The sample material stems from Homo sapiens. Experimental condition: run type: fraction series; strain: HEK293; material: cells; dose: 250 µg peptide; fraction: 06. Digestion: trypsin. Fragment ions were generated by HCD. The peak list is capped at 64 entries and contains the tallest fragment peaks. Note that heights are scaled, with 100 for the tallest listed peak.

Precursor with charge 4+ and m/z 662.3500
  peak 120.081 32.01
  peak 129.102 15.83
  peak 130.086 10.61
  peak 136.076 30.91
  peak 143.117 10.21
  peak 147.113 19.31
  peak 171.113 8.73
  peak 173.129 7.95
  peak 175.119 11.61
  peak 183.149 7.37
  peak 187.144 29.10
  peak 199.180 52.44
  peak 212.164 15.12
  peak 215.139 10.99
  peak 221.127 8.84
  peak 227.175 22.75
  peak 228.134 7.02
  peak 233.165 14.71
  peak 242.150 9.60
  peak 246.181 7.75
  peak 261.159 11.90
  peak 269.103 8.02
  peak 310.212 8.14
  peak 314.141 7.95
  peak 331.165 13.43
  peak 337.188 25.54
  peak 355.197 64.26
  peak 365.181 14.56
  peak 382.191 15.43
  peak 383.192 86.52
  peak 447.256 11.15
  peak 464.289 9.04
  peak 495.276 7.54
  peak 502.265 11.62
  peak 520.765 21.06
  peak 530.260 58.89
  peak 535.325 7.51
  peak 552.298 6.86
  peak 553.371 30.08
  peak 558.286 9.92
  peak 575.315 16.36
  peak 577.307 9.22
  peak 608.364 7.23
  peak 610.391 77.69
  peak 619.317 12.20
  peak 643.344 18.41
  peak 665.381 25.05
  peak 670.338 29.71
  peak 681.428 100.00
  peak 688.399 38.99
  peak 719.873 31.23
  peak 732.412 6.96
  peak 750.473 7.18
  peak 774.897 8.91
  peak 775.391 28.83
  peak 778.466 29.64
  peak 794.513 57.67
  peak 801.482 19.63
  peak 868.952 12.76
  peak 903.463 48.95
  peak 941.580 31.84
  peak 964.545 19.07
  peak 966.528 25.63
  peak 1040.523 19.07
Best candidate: MHILLGLMGLQVGELHGNLSQTQR picked at isotope +1
Confidence: more likely than not, 65%
Not ruled out: MHILLGLMGLQ[+0.9840]VGELHGNLSQTQR - less likely, 25%
Protein: Probable ATP-dependent RNA helicase DDX27 (DDX27, Q96GQ7); Organism: Homo sapiens
Ion assignments, taking the likeliest candidate: 175.119 = y1 | 269.103 = b2 | 382.191 = b3 | 495.276 = b4 | 520.765 = y9++ | 577.307 = y10++ | 608.364 = b5 | 619.317 = y5 | 665.381 = b6 | 670.338 = y12++ | 719.873 = y13++ | 750.473 = a7 | 774.897 = y14-H2O++ | 775.391 = y14-NH3++ | 778.466 = b7 | 868.952 = y16++ | 903.463 = y8 | 966.528 = b9 | 1040.523 = y9